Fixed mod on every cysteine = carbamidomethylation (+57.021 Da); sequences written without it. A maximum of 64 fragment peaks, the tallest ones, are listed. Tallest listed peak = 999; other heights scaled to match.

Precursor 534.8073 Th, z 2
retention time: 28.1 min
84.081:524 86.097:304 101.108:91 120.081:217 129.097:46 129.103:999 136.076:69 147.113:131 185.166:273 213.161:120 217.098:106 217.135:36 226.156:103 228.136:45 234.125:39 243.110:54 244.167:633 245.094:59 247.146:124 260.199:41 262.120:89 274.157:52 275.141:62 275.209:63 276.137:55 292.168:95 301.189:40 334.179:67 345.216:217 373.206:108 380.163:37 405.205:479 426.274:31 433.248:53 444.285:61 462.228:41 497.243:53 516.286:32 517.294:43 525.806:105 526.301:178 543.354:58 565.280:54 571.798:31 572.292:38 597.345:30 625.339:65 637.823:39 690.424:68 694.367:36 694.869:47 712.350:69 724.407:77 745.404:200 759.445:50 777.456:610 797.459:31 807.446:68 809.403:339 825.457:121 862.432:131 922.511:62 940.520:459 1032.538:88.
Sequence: KYSFVVTPK 99%
Elemental formula: C52H81N11O13
Monoisotopic mass: 1067.6015 Da
Precursor error: -1.4 ppm
Backbone bonds with an ion: 8 of 8
Stretches of unproven order: none
Peak identities: 84.081 = K-17 immonium, 101.108 = a1, 120.081 = F immonium, 129.103 = y1-18, 136.076 = Y immonium, 147.113 = y1, 226.156 = y2-18, 244.167 = y2, 247.146 = FV internal, 274.157 = b2-18, 275.141 = b2-17, 292.168 = b2, 334.179 = SFV internal, 345.216 = y3, 426.274 = y4-18, 433.248 = SFVV internal, 444.285 = y4, 497.243 = YSFV internal, 525.806 = p-18^2, 526.301 = p-17^2, 543.354 = y5, 597.345 = a5, 625.339 = b5, 690.424 = y6, 724.407 = b6, 759.445 = y7-18, 777.456 = y7, 797.459 = a7, 807.446 = b7-18, 825.457 = b7, 922.511 = b8, 940.520 = y8

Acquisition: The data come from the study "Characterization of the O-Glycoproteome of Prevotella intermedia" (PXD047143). Derived from Prevotella intermedia ATCC 25611 = DSM 20706. Conditions of this sample: strain: ATCC 25611. The digest was prepared with trypsin. Data acquired on Orbitrap Fusion Lumos.